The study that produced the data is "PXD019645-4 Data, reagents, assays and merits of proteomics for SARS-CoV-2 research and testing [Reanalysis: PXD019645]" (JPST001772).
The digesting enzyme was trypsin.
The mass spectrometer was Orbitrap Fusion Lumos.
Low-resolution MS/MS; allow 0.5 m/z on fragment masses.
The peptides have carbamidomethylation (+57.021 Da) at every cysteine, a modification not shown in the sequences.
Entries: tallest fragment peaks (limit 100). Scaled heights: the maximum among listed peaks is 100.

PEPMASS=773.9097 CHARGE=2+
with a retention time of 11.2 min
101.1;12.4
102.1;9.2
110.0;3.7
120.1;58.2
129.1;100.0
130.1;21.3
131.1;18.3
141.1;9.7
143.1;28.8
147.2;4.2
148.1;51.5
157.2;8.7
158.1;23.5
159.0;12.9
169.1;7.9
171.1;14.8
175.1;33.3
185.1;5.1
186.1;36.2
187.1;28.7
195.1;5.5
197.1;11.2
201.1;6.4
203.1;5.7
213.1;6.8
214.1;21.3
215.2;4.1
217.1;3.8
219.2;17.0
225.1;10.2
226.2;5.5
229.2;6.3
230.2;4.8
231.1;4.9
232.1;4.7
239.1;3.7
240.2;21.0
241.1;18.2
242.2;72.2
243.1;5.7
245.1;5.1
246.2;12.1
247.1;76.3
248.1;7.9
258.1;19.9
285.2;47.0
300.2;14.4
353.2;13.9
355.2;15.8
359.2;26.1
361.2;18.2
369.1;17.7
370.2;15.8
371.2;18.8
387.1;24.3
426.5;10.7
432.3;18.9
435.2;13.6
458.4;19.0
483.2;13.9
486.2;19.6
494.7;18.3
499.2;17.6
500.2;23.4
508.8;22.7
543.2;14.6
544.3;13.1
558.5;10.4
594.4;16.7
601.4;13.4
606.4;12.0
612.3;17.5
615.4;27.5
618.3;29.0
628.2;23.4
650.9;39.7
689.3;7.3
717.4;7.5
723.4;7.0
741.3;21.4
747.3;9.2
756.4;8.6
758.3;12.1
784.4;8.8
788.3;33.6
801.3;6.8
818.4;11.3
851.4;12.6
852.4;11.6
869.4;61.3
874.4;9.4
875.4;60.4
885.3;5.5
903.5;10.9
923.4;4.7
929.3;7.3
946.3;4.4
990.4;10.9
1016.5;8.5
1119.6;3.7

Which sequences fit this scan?
LKLQEEQFVNAVE, probability 99%

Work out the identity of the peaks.
- y1, 148.1
- y2, 247.1
- y4, 432.3
- y12++, 717.4
- b2, 242.2
- b3, 355.2
- b4, 483.2
- b5, 612.3
- b6, 741.3
- b7, 869.4
- b8, 1016.5
- b11++, 650.9
- y2-H2O, 229.2
- b2-NH3, 225.1
- b5-H2O, 594.4
- b6-H2O, 723.4
- b7-H2O, 851.4
- a2, 214.1
- F immonium, 120.1